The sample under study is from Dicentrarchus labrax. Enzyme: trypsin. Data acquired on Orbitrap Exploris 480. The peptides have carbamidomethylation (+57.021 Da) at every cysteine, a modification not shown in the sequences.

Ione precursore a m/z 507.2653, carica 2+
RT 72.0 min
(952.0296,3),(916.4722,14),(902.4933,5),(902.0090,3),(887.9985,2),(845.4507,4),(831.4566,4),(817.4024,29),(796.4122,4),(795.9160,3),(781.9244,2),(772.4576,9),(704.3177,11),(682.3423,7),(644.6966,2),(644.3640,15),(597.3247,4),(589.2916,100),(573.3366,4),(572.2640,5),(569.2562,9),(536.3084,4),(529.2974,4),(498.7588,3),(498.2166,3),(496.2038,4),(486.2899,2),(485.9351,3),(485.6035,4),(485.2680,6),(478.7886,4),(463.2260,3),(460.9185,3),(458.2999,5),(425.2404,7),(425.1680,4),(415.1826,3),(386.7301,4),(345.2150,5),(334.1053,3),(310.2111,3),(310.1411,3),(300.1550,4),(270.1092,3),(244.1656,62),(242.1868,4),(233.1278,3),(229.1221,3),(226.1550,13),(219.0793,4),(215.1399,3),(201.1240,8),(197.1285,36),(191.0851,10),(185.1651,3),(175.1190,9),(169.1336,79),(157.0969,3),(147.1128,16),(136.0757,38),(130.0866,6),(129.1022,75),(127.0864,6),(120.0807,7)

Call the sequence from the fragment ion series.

Precursor neutral mass is 1012.516 Da (m/z 507.2653, charge state 2+).

y ladder (C-terminus first), start = water + proton (19.018):
y1 175.1190: +156.1012 = R
y ion 589.2916: +414.1726 = an open gap
y ion 704.3177: +115.0261 = D
y ion 817.4024: +113.0847 = L/I
y ion 916.4722: +99.0698 = V
From the last y ion to the whole peptide (MH+): 97.05 = P

Here is the b series, read from the N-terminus and starting from a proton (1.007):
b2 197.1285: +196.1212 = maybe P + V; order not shown
b3 310.2111: +113.0826 = L/I
b4 425.2404: +115.0293 = D

Together the steps give PVLD[414.1726 Da]R, with each open stretch written as its mass. I and L are not distinguished.

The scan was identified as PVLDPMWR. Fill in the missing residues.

- PMW: calculated 414.173, observed 414.1726
Total: 1012.516 Da calculated, 1012.516 Da from the precursor.

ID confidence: near certain
Identified fragments: 169.1336: a2, 175.1190: y1, 197.1285: b2, 310.2111: b3, 415.1826: PMW internal, 425.2404: b4, 572.2640: y4-NH3, 589.2916: y4, 704.3177: y5, 817.4024: y6, 916.4722: y7